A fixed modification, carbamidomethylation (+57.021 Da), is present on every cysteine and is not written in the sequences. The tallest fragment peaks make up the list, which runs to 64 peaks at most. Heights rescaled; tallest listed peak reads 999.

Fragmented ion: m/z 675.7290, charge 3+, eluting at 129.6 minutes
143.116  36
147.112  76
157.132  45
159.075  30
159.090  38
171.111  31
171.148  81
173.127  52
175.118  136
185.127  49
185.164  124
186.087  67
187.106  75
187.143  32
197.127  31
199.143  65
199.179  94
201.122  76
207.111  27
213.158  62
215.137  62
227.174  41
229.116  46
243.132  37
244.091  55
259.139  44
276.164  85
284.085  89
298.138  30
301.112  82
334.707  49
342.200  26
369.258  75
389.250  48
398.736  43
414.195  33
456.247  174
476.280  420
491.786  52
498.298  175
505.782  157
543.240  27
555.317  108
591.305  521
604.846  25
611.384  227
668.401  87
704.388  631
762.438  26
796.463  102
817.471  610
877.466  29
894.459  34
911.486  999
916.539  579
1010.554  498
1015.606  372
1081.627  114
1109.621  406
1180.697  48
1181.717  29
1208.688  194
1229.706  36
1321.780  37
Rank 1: RLVELGQDVVVLLDSITR
Conf.: confident, 99%
Runners-up: n/a
Modified residues: none
Chemical formula: C89H157N25O28
Error: +1.1 ppm
Matched intensity: 93%
Backbone bonds with an ion: 15 of 17
Interpreted peaks: 143.116 is int(LG-CO) | 171.111 is int(LG) | 171.148 is int(VV-CO) | 173.127 is int(SI-CO) | 175.118 is y1 | 185.164 is int(LV-CO) | 186.087 is int(GQ) | 187.143 is int(IT-CO) | 197.127 is int(IT-H2O) | 199.143 is int(VV) | 199.179 is int(LL-CO) | 201.122 is int(SI) | 213.158 is int(LV) | 215.137 is int(IT) | 227.174 is int(LL) | 229.116 is int(VE) | 243.132 is int(EL) | 244.091 is int(QD) | 259.139 is y2-NH3 | 276.164 is y2 | 301.112 is int(GQD) | 334.707 is b6++ | 342.200 is int(LVE) | 369.258 is b3 | 389.250 is y3 | 398.736 is b7++ | 414.195 is int(LGQD) | 456.247 is b8++ | 476.280 is y4 | 498.298 is b4 | 505.782 is b9++ | 555.317 is b10++ | 591.305 is y5 | 604.846 is b11++ | 611.384 is b5 | 668.401 is b6 | 704.388 is y6 | 796.463 is b7 | 817.471 is y7 | 894.459 is b8-NH3 | 911.486 is b8 | 916.539 is y8 | 1010.554 is b9 | 1015.606 is y9 | 1081.627 is a10 | 1109.621 is b10 | 1180.697 is a11 | 1208.688 is b11 | 1229.706 is y11 | 1321.780 is b12

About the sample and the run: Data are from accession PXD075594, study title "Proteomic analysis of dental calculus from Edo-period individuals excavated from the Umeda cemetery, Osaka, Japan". Calculus (<10 mg) decalcified with EDTA (Tryps-IN protocol); EDTA supernatant and washed pellet fractions digested with trypsin and Lys-C, C18 StageTip cleanup; LC-MS/MS on Orbitrap Q Exactive Plus. Protein digestion was performed with trypsin. For these measurements the instrument was Q Exactive Plus and fragmentation was done by HCD.